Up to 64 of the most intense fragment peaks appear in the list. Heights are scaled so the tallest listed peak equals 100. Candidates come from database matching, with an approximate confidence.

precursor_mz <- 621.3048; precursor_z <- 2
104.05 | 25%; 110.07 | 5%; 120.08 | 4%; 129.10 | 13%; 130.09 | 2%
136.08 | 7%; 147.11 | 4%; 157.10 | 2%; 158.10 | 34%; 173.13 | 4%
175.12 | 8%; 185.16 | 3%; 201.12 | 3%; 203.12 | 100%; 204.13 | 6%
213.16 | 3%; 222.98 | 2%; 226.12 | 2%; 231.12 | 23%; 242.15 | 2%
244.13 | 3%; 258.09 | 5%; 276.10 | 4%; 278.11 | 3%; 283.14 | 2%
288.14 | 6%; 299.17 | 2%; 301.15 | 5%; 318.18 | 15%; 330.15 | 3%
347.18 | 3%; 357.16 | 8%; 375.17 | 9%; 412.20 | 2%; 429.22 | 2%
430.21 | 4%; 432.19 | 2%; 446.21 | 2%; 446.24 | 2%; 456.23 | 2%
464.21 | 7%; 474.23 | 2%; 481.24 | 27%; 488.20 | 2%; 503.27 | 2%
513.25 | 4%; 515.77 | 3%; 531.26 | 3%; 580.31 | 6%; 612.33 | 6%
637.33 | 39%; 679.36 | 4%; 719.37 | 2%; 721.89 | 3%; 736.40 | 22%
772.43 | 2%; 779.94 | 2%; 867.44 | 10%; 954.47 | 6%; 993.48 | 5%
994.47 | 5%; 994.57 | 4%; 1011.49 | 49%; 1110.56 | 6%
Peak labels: y1 +K at 147.11; y2 +G at 204.13; y3 +N at 318.18; y4 +Y at 481.24; y5 +V at 580.31; y6 +G at 637.33; y7 +V at 736.40; y8 +M at 867.44; y9 +S at 954.47; y10 +G at 1011.49; y11 +V at 1110.56; b2 +MV at 231.12; b3 +G at 288.14; b4 +S at 375.17; y1-H2O at 129.10; y1-NH3 at 130.09; y3-NH3 at 301.15; y4-NH3 at 464.21; y7-NH3 at 719.37; y10-H2O at 993.48; y10-NH3 at 994.47; b4-H2O at 357.16; b5-H2O at 488.20; a2 at 203.12; a4 at 347.18; internal VG at 157.10; internal VGS-H2O at 226.12; internal VGS at 244.13; internal GSM-H2O at 258.09; internal GSM at 276.10; internal YN at 278.11; Imm-M at 104.05; Imm-Y at 136.08
Leading candidate: MVGSMVGVYNGK (99%)
Modifications: none
Chemical formula: C53H88N14O16S2
Mass error: +0.5 ppm
Explained intensity: 78%
Backbone bonds with an ion: 11 of 11
Protein's organism: Homo sapiens

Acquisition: Organism of origin: Homo sapiens. Recorded for this sample: material: kidney tissue; method: LC-MS/MS, Q Exactive HF. The experiment used HCD for fragmentation.